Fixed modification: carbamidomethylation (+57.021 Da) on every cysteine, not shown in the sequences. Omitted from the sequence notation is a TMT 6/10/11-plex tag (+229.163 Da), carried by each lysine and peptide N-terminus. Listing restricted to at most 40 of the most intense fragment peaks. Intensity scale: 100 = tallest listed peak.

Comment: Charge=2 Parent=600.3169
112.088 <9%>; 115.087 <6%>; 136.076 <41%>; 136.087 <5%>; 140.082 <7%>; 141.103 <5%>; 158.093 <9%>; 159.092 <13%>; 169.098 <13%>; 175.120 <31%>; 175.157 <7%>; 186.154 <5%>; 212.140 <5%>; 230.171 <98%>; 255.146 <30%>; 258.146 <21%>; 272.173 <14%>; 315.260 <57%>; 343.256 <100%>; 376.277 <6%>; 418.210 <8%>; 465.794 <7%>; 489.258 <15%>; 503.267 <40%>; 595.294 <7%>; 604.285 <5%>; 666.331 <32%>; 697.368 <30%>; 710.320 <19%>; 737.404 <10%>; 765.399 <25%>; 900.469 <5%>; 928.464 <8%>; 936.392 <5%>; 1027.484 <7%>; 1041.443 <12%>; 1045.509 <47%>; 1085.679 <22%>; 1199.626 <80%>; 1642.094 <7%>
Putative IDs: {"GTDYVYPR": 0.99}
Precursor error: +0.6 ppm | Matched intensity: 54% | Bonds covered: 5 of 7 | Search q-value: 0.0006 | Measured neutral mass: 1198.619 Da | Peptide ends: one end was not made by the enzyme
Fragment annotation: 112.088 imm. R-NH3 | 136.076 imm. Y | 158.093 y1-NH3 | 175.120 y1 | 230.171 whole tag | 255.146 y2-NH3 | 272.173 y2 | 418.210 y3-NH3 | 503.267 b3 | 666.331 b4 | 697.368 y5 | 737.404 a5 | 765.399 b5 | 900.469 a6 | 928.464 b6 | 1199.626 precursor

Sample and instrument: This one is from Cupriavidus necator H16. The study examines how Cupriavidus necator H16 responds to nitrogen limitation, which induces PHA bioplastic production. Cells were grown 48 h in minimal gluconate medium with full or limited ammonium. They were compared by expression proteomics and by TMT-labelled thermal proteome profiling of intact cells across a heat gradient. Recorded for this sample: strain: H16; material: cells. Proteolytic enzyme: trypsin. Spectrometer: Q Exactive. Fragment peaks have been charge-reduced to 1+ wherever their charge could be determined.